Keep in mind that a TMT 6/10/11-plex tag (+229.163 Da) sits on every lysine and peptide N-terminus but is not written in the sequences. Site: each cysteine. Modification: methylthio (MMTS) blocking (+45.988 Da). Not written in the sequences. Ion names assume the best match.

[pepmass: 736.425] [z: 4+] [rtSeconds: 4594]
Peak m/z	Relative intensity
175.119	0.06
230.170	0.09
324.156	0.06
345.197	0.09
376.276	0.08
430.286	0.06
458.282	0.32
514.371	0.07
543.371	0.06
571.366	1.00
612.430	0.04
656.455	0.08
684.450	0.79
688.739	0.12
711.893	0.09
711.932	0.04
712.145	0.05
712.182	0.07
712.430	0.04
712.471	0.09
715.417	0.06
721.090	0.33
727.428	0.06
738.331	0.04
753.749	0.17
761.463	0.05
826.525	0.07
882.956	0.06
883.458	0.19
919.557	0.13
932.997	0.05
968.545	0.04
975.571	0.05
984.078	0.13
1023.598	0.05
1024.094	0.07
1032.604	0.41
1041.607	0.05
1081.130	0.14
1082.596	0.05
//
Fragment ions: y1+ (175.119), cleaved tag (230.170), int(PPE) (324.156), b1+ (345.197), a2+ (430.286), b2+ (458.282), y4+ (514.371), a3+ (543.371), b3+ (571.366), y8-H3PO4++ (612.430), a4+ (656.455), b4+ (684.450), prec-H3PO4++++ (711.932), prec-H3PO4++++ 13C (712.182), prec-H3PO4++++ 13C2 (712.430), y10-H3PO4++ (712.471), y17+++ (753.749), y10++ (761.463), y12-H3PO4++ (826.525), y14-H3PO4++ (919.557), y14++ (968.545), y15-H3PO4++ (984.078), y16-H3PO4++ (1032.604), y17-H3PO4++ (1081.130)
Interpretation: DILIPPEGELDAELRKT[Phospho]LILR (prob. 99%)
PTMs: phosphorylation on T17 | Elemental formula: C124[13C]8H227N30[15N]2O40P | Calculated mass: 2941.6659 Da | Protein match: Titin (Ttn, A2ASS6) | Organism: Mus musculus | Measured neutral mass: 2941.671 Da

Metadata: The sample was prepared from Mus musculus. Conditions of this sample: strain: C57BL/6J; material: quadriceps muscle; extract: TiO2 phosphopeptide enrichment (acetyl-lysine flow-through); sex: male; mixed groups: young, aged, aged + Corylin, pooled reference. Cleavage enzyme: trypsin. The mass spectrometer used for acquisition was Orbitrap Fusion Lumos.